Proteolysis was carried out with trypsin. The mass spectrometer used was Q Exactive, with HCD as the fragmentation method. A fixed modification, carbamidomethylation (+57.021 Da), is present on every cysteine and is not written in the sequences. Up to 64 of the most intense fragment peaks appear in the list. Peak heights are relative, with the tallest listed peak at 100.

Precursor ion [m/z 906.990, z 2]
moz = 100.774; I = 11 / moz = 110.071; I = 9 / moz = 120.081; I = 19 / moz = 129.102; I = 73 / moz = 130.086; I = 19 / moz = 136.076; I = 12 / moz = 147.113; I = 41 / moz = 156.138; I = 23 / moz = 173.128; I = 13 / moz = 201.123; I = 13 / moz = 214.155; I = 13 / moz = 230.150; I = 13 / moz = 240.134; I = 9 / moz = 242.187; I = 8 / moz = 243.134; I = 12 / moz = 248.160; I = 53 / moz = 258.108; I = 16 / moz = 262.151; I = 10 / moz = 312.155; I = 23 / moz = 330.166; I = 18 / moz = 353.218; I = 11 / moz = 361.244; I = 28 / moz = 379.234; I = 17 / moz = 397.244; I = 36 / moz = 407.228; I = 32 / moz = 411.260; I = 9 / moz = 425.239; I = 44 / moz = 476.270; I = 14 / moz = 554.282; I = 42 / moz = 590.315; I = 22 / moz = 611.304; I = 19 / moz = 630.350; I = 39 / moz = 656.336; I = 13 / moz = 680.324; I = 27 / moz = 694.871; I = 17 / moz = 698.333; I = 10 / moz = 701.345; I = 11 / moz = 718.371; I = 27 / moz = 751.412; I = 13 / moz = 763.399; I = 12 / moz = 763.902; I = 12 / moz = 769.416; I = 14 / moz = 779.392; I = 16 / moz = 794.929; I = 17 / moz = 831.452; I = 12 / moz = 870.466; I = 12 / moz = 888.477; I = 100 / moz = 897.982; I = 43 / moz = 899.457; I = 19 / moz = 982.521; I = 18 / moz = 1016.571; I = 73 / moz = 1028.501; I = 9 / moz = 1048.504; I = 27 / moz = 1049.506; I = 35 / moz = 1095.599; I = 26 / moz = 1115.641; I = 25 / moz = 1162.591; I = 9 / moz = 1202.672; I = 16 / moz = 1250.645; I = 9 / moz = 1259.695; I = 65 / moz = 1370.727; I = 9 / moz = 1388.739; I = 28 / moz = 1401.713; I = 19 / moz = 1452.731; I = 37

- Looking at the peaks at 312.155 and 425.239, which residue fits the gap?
  Gap 113.084: leucine or isoleucine (L/I), residue mass 113.084.

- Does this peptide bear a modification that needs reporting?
  Yes, the peptide carries cyclisation to pyroglutamate on the N-terminus.

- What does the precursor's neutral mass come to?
  Taking the proton mass 1.00728 off the m/z and then multiplying by 2 gives 1811.965 Da.

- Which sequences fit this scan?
  (pyro)-QISLEGSVKGIQNDLTK, confident

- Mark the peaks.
  y1-18 (129.102) | y1-17 (130.086) | y1 (147.113) | internal IS-28 (173.128) | internal IS (201.123) | y2-18 (230.150) | internal LE (243.134) | y2 (248.160) | b3 (312.155) | internal SLE (330.166) | y3 (361.244) | a4 (397.244) | b4-18 (407.228) | b4 (425.239) | y4 (476.270) | b5 (554.282) | y5 (590.315) | b6 (611.304) | y12^2 (630.350) | b7-18 (680.324) | y13^2 (694.871) | b7 (698.333) | y6-17 (701.345) | y6 (718.371) | y14^2 (751.412) | b8-18 (779.392) | y15^2 (794.929) | y7 (831.452) | y8-18 (870.466) | y8 (888.477) | precursor-18^2 (897.982) | b10 (982.521) | y9 (1016.571) | b11 (1095.599) | y10 (1115.641) | y11 (1202.672) | y12 (1259.695) | y13-18 (1370.727) | y13 (1388.739) | b14 (1452.731)

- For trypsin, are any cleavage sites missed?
  Missed after K9; count 1.

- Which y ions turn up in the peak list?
  y1, y2, y3, y4, y5, y6, y7, y8, y9, y10, y11, y12, y13, y14 and y15.

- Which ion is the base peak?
  Peak at m/z 888.477, assigned y8: the last 8 residues (GIQNDLTK), charge 1+.